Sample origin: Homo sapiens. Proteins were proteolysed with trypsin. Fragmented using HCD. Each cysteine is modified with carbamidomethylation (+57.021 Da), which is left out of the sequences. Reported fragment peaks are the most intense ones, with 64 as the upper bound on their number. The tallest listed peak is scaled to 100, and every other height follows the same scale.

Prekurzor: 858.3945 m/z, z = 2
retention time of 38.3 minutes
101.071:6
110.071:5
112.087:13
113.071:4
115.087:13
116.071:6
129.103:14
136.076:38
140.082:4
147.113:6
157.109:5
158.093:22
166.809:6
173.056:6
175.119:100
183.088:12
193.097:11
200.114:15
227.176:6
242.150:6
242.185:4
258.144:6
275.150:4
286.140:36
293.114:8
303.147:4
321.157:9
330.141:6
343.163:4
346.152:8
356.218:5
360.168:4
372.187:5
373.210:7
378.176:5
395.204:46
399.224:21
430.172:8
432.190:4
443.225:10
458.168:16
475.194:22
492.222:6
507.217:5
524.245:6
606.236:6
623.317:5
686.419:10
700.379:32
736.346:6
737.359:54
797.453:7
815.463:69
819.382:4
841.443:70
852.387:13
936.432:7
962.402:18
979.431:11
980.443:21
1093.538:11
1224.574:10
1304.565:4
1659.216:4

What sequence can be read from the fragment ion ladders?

The precursor ion (m/z 858.3945, charge 2+) has a neutral mass of 1714.774 Da.

The y series is read from the C-terminus and starts from water plus a proton (19.018):
y1 175.119: +156.101 = R
y3 395.204: +220.085 = a gap that could be G + Y
y4 524.245: +129.041 = E
y5 623.317: +99.072 = V
y6 737.359: +114.042 = N
y7 852.387: +115.028 = D
y8 980.443: +128.056 = Q
y9 1093.538: +113.095 = L/I
y10 1224.574: +131.036 = M
From the final y ion to the full peptide (MH+): 491.21 = a gap, left open

b-ion ladder, read starting at the N-terminus, from a single proton (1.007):
b ion 200.114: +199.107 = a gap that could be A + Q
b ion 492.222: +292.108 = a gap that could be E + Y
b ion 736.346: +244.124 = a gap that could be F + P, or L/I + M
b ion 979.431: +243.085 = a gap that could be D + Q, or E + N, or G + W

What the steps support is [199.107 Da][292.108 Da]MLQDNVE[220.085 Da]R; they leave the rest open. Each L may be isoleucine.

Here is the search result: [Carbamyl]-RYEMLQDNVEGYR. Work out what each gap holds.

[Carbamyl]-R weighs 199.107, for the gap of 199.107.
YE weighs 292.106, for the gap of 292.108.
GY weighs 220.085, for the gap of 220.085.
Peptide mass: 1714.773 Da (calculated).

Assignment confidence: near certain, 99%
Peak annotations:
101.071 Imm-Q
112.087 Imm-R-NH3
136.076 Imm-Y
157.109 y1-H2O
158.093 y1-NH3
175.119 y1
200.114 b1
242.150 int(LQ)
286.140 int(VEG)
293.114 int(YE)
321.157 y2-NH3
343.163 int(NVE)
346.152 b2-NH3
378.176 y3-NH3
395.204 y3
475.194 b3-NH3
492.222 b3
507.217 y4-NH3
524.245 y4
606.236 b4-NH3
623.317 y5
736.346 b5
737.359 y6
852.387 y7
962.402 b7-NH3
979.431 b7
980.443 y8
1093.538 y9
1224.574 y10
1304.565 b10-NH3